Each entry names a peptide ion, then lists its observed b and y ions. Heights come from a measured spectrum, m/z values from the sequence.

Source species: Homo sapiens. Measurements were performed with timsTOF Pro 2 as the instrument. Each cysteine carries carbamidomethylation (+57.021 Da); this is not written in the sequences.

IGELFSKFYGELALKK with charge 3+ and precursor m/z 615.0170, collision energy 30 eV
413.239|19% b4 / 560.308|25% b5 / 598.856|27% y10 2+
642.372|39% y11 2+ / 647.340|23% b6 / 715.906|52% y12 2+
758.477|15% y7 / 772.448|59% y13 2+ / 836.969|52% y14 2+
865.480|100% y15 2+ / 922.503|19% b8 / 1283.736|16% y11

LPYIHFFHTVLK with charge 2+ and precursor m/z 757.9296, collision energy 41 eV
359.265|30% y3 / 460.313|52% y4 / 624.350|28% b5
744.440|48% y6 / 771.419|66% b6 / 891.509|100% y7
1028.568|83% y8 / 1141.652|38% y9 / 1304.715|32% y10

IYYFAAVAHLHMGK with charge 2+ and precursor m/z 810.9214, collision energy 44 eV
277.155|41% b2 / 335.175|50% y3 / 440.218|57% b3
472.234|34% y4 / 585.318|58% y5 / 587.286|46% b4
658.324|67% b5 / 722.377|26% y6 / 729.361|39% b6
793.414|40% y7 / 828.429|34% b7 / 892.482|36% y8
963.519|45% y9 / 1034.556|45% y10 / 1036.525|100% b9
1149.609|31% b10 / 1181.625|37% y11 / 1344.688|61% y12
1417.708|37% b12 / 1507.751|28% y13